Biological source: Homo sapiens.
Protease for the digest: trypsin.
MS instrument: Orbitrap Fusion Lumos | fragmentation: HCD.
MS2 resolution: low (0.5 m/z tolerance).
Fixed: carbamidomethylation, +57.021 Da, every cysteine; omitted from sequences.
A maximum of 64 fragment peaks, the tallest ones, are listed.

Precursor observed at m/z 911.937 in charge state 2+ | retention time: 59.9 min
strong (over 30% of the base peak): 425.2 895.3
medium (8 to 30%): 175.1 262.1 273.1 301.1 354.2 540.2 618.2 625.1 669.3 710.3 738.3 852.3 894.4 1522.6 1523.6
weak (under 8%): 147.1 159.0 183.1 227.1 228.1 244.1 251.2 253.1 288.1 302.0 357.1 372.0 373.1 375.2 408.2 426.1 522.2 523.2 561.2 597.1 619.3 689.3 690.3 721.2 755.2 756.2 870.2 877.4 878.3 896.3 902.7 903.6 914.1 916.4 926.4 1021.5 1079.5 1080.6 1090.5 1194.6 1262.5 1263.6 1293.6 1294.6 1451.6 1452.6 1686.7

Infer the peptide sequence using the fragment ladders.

From precursor m/z 911.937 and charge 2+, the neutral mass comes to 1821.859 Da.

Reading the y ions from the C-terminus, with water plus a proton (19.018) as the start:
y1 147.1: +128.1 = K/Q
y2 262.1: +115.0 = D
y3 375.2: +113.1 = L/I
y4 561.2: +186.0 = W
y5 618.2: +57.0 = G
y6 689.3: +71.1 = A
y8 916.4: +227.1 = a gap that fits A + R, or K/Q + V, or L/I + N (order open)
y9 1079.5: +163.1 = Y
y10 1194.6: +115.1 = D
y11 1293.6: +99.0 = V
y13 1451.6: +158.0 = a gap that fits A + S, or G + T (order open)
y14 1522.6: +71.0 = A
The last y ion falls 300.3 short of MH+, which corresponds to a gap that fits H + Y, or N + W (order open)

From the N-terminus, the b series, with one proton (1.007) as its origin:
b2 301.1: +300.1 = a gap that fits H + Y, or N + W (order open)
b3 372.0: +70.9 = A
b(n) 1021.5: +649.5 = an unread stretch
b(n) 1262.5: +241.0 = a gap that fits K/Q + L/I (order open)

Given the precursor mass, the b ion at 1021.5 and the y ion at 916.4 break bonds that are 114.0 apart: N
Given the precursor mass, the b ion at 1021.5 and the y ion at 689.3 break bonds that are 113.1 apart: L/I

So far the sequence reads <300.1>A<158.0>VDYNLAGWLD(K/Q), with masses in place of the unread parts. I and L are not distinguished.

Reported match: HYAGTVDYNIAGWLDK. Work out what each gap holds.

The gap of 300.1 is HY, calculated 300.122.
The gap of 158.0 is GT, calculated 158.069.
Calculated mass 1821.869 Da; observed 1821.859 Da.

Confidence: near certain
Fragment annotation:
y1+ 147.1
imm(W) 159.0
y2-H2O+ 244.1
y2+ 262.1
a2+ 273.1
b2+ 301.1
b3-H2O+ 354.2
b3+ 372.0
y3+ 375.2
y9++ 540.2
y4+ 561.2
y5+ 618.2
y5+ 13C 619.3
y6+ 689.3
y6+ 13C 690.3
y8+ 916.4
b9+ 1021.5
y9+ 1079.5
y9+ 13C 1080.6
y10+ 1194.6
b12+ 1262.5
b12+ 13C 1263.6
y11+ 1293.6
y11+ 13C 1294.6
y13+ 1451.6
y13+ 13C 1452.6
y14+ 1522.6
y14+ 13C 1523.6